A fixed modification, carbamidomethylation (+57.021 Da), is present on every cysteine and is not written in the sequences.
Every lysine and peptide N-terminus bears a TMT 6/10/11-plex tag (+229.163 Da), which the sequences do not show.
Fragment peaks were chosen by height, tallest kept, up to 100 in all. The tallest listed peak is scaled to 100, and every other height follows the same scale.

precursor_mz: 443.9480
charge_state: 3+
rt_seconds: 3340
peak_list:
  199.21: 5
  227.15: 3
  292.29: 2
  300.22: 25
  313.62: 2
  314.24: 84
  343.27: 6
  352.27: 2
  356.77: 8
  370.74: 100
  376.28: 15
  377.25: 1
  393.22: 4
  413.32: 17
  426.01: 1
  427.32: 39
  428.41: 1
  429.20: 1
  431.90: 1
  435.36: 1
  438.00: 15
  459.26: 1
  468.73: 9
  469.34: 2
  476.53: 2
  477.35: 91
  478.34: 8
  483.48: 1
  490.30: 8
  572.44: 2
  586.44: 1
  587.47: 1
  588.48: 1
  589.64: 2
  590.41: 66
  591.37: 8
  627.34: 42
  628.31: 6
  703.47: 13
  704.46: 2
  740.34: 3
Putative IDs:
1. YPHLITK: near certain, 99%
PTMs: only the fixed ones; Calculated monoisotopic mass: 1328.8222 Da; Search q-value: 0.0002; From protein: Helicase ARIP4 (RAD54L2, Q9Y4B4); Residues: 937-943; Taxon: Homo sapiens; Order taken from the database: none
Fragment matches: 376.28 is y1, 477.35 is y2, 590.41 is y3, 703.47 is y4, 352.27 is y4++, 393.22 is b1, 490.30 is b2, 627.34 is b3, 314.24 is b3++, 740.34 is b4, 370.74 is b4++, 427.32 is b5++, 343.27 is y4-H2O++, 438.00 is parent-H2O+++, 377.25 is y1 isotope, 478.34 is y2 isotope, 591.37 is y3 isotope, 628.31 is b3 isotope, 704.46 is y4 isotope

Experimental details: The sample under study is from Homo sapiens. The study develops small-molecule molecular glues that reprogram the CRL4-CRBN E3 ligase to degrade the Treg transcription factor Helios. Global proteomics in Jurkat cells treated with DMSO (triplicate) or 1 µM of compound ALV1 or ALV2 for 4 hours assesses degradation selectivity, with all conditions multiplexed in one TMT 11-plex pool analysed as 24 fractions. Sample conditions: run type: fraction series; strain: Jurkat; material: cells; health: T-cell acute lymphoblastic leukemia cell line; time: 4 hours; tmt channels: vehicle (DMSO) x3, ALV1 1 µM, ALV2 1 µM; fraction: 5. Cleaved with trypsin. MS2 spectra: CID, acquired on Orbitrap Fusion Lumos. Fragments were measured at unit resolution, so match them within 0.5 m/z.